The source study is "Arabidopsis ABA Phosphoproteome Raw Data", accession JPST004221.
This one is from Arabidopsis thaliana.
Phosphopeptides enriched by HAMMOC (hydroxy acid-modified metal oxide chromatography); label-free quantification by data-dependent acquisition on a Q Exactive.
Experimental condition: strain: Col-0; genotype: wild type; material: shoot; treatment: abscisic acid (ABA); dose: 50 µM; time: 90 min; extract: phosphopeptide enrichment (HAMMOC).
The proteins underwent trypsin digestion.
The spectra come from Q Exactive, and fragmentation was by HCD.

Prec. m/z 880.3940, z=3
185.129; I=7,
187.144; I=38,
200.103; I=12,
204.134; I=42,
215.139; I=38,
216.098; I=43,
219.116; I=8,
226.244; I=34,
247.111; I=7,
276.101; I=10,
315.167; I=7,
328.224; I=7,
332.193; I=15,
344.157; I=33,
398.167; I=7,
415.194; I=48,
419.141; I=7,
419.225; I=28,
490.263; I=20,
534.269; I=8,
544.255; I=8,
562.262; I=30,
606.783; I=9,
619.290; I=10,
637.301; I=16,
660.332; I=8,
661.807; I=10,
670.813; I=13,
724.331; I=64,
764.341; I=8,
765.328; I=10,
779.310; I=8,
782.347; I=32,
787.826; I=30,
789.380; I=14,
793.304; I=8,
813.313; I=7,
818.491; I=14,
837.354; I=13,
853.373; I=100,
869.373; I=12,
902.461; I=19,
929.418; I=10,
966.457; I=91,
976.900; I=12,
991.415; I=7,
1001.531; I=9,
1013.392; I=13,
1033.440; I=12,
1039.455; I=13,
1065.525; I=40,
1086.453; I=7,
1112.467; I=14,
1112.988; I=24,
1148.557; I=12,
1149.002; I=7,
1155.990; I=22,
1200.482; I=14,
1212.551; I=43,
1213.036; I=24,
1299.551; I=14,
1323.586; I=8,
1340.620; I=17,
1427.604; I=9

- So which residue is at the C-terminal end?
  K, lysine.

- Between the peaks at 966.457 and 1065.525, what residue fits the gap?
  Measured gap 99.068 versus residue mass 99.068: a match to valine (V).

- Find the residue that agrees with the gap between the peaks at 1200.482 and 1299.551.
  The spacing of 99.069 matches valine (V), whose residue mass is 99.068.

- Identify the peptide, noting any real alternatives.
  SQQAFGYSSEDVQM[+15.9949]VIESM[+15.9949]ASQGK
Confidence in the match: 99%

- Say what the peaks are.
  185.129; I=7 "n/a",
187.144; I=38 "n/a",
200.103; I=12 "internal QA",
204.134; I=42 "y(2)",
215.139; I=38 "n/a",
216.098; I=43 "b(2)",
219.116; I=8 "internal M[+15.9949]V-28",
226.244; I=34 "n/a",
247.111; I=7 "internal M[+15.9949]V",
276.101; I=10 "internal QM[+15.9949]",
315.167; I=7 "y(3)-17",
328.224; I=7 "n/a",
332.193; I=15 "y(3)",
344.157; I=33 "b(3)",
398.167; I=7 "b(4)-17",
415.194; I=48 "b(4)",
419.141; I=7 "internal SSED",
419.225; I=28 "y(4)",
490.263; I=20 "y(5)",
534.269; I=8 "a(5)",
544.255; I=8 "b(5)-18",
562.262; I=30 "b(5)",
606.783; I=9 "y(11)^2+",
619.290; I=10 "b(6)",
637.301; I=16 "y(6)",
660.332; I=8 "y(7)-64",
661.807; I=10 "y(12)-18^2+",
670.813; I=13 "y(12)^2+",
724.331; I=64 "y(7)",
764.341; I=8 "b(7)-18",
765.328; I=10 "b(7)-17",
779.310; I=8 "n/a",
782.347; I=32 "b(7)",
787.826; I=30 "n/a",
789.380; I=14 "n/a",
793.304; I=8 "n/a",
813.313; I=7 "n/a",
818.491; I=14 "n/a",
837.354; I=13 "n/a",
853.373; I=100 "y(8)",
869.373; I=12 "b(8)",
902.461; I=19 "y(9)-64",
929.418; I=10 "y(17)^2+",
966.457; I=91 "y(9)",
976.900; I=12 "n/a",
991.415; I=7 "n/a",
1001.531; I=9 "y(10)-64",
1013.392; I=13 "n/a",
1033.440; I=12 "n/a",
1039.455; I=13 "y(19)^2+",
1065.525; I=40 "y(10)",
1086.453; I=7 "n/a",
1112.467; I=14 "n/a",
1112.988; I=24 "y(20)^2+",
1148.557; I=12 "y(11)-64",
1149.002; I=7 "n/a",
1155.990; I=22 "n/a",
1200.482; I=14 "b(11)",
1212.551; I=43 "y(11)",
1213.036; I=24 "n/a",
1299.551; I=14 "b(12)",
1323.586; I=8 "y(12)-17",
1340.620; I=17 "y(12)",
1427.604; I=9 "b(13)"

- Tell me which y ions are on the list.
  y2, y3, y4, y5, y6, y7, y8, y9, y10, y11, y12, y17, y19 and y20.

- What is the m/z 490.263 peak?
  mz=490.263; ion=y(5); description=the last 5 residues (ASQGK), charge 1+